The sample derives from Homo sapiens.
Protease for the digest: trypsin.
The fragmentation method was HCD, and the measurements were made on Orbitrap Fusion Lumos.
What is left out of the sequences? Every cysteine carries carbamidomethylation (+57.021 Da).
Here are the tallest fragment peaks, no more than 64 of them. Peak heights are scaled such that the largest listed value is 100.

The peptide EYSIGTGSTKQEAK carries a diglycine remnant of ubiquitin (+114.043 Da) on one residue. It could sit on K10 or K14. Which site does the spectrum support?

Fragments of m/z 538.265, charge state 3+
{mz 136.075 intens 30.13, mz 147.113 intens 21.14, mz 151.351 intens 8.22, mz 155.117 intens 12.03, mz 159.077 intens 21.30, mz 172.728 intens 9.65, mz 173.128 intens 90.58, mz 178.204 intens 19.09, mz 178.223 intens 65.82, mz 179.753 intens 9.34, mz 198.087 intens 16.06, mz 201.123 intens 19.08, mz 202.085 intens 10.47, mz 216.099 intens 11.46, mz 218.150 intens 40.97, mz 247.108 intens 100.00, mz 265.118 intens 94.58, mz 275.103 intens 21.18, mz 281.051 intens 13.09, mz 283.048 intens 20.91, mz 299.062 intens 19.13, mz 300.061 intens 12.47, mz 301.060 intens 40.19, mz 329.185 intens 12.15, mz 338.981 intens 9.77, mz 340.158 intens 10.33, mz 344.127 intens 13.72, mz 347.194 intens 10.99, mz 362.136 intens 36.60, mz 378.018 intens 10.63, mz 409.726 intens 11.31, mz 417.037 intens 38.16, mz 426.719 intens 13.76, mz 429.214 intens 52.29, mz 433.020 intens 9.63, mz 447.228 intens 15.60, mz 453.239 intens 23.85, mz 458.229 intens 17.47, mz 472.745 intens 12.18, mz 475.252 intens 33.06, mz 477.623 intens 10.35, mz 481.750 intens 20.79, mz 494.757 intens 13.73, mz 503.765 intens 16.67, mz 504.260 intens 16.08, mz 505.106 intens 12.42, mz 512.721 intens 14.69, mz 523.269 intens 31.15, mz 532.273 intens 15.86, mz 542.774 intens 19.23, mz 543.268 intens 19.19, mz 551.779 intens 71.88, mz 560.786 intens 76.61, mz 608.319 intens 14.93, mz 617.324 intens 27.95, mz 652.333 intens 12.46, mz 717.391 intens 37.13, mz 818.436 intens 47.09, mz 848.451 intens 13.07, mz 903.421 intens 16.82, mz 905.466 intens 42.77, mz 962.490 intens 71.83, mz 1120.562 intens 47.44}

Modified at K10: EYSIGTGSTK(gg)QEAK. The assignment to K10 agrees with y1 at 147.113, y2 at 218.150 and y4 at 475.252, while the assignment to K14 does not.

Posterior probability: 99%
What each peak is: 136.08 Imm-Y | 147.11 y1 | 159.08 int(GT) | 198.09 int(GTG-H2O) | 201.12 y2-NH3 | 216.10 int(GTG) | 218.15 y2 | 265.12 a2 | 275.10 b2-H2O | 329.19 y3-H2O | 347.19 y3 | 362.14 b3-H2O | 409.73 y6++ | 453.24 y7++ | 458.23 y4-NH3 | 472.75 y8-H2O++ | 475.25 y4 | 481.75 y8++ | 523.27 y9-H2O++ | 532.27 y9++ | 551.78 y10-H2O++ | 560.79 y10++ | 608.32 y11-H2O++ | 617.32 y11++ | 652.33 y12-NH3++ | 717.39 y5 | 818.44 y6 | 905.47 y7 | 962.49 y8 | 1120.56 y10